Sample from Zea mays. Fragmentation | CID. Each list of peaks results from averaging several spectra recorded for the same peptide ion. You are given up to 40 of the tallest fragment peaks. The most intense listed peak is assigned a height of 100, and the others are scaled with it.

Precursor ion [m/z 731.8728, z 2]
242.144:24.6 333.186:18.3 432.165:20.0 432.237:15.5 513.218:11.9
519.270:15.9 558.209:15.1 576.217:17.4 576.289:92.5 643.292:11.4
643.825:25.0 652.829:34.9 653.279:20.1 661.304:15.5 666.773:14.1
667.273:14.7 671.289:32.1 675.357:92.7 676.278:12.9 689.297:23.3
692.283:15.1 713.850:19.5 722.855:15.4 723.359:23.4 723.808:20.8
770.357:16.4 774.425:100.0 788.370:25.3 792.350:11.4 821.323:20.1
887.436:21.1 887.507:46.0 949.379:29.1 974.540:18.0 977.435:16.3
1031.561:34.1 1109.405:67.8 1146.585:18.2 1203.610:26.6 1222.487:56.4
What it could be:
1. ASTGDGSIVVGSLDGK | 99%
Modified residues: none
Chemical formula: C60H103N17O25
Calculated mass: 1461.7311 Da
Peak labels: 432.165 (b5); 432.237 (y4); 519.270 (y5); 558.209 (b7-H2O); 576.217 (b7); 576.289 (y6); 643.825 (y14-H2O++); 652.829 (y14++); 661.304 (a8); 671.289 (b8-H2O); 675.357 (y7); 689.297 (b8); 722.855 (parent-H2O++); 723.359 (parent-NH3++); 770.357 (b9-H2O); 774.425 (y8); 788.370 (b9); 887.436 (b10); 887.507 (y9); 974.540 (y10); 1031.561 (y11); 1146.585 (y12); 1203.610 (y13)